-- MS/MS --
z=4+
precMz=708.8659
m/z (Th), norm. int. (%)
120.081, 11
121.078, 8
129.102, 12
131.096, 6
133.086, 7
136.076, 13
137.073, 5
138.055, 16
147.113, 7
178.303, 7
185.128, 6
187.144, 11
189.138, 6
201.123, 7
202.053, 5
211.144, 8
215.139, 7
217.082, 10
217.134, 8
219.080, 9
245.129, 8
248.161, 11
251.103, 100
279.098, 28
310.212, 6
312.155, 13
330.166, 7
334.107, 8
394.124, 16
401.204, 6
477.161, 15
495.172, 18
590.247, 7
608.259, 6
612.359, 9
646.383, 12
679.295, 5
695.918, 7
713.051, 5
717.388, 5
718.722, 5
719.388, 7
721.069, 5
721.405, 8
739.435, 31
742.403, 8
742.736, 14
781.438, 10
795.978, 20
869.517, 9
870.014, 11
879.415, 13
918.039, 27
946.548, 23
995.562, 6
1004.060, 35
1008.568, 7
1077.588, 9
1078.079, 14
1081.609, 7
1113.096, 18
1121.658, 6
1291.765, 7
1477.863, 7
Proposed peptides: {"DYDTIAM[Oxidation]DGPFISVGILKDKIFETK": "99%"}
Chemical formula: C129H202N28O41S
Precursor mass error: +1.5 ppm
Share of listed intensity explained: 82%
Cleavages seen: 17 of 24
From protein: E3 ubiquitin ligase PQT3-like (At5g47430, B9DFV2)
Location: 12-36
Protein's organism: Arabidopsis thaliana
Assigned peaks: imm F 120.081 | y1-H2O 129.102 | imm Y 136.076 | y1 147.113 | int(IA) 185.128 | int(TI-CO) 187.144 | int(IS) 201.123 | int(TI) 215.139 | int(DT) 217.082 | int(PF-CO) 217.134 | int(AM[Oxidation]) 219.080 | int(PF) 245.129 | y2 248.161 | a2 251.103 | b2 279.098 | int(DTI-H2O) 312.155 | int(DTI) 330.166 | int(AM[Oxidation]D) 334.107 | b3 394.124 | int(DTIA) 401.204 | b4-H2O 477.161 | b4 495.172 | b5-H2O 590.247 | b5 608.259 | y16^3+ 612.359 | y11^2+ 646.383 | b6 679.295 | y12^2+ 695.918 | y19^3+ 718.722 | y13^2+ 739.435 | y20^3+ 742.403 | y20^3+ 13C 742.736 | y14^2+ 795.978 | y15^2+ 869.517 | y15^2+ 13C 870.014 | y16^2+ 918.039 | y17^2+ 946.548 | y18^2+ 1004.060 | y8 1008.568 | y19^2+ 1077.588 | y19^2+ 13C 1078.079 | y20^2+ 1113.096 | y9 1121.658 | y11 1291.765 | y13 1477.863

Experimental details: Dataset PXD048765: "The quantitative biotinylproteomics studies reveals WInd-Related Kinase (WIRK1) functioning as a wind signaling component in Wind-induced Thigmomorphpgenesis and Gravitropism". The sample was taken from Arabidopsis thaliana. Experimental condition: material: aerial parts; treatment: wind 4 m/s for 5 min; genotype: MKK1-TurboID transgenic. Instrument for these spectra: Orbitrap Fusion Lumos.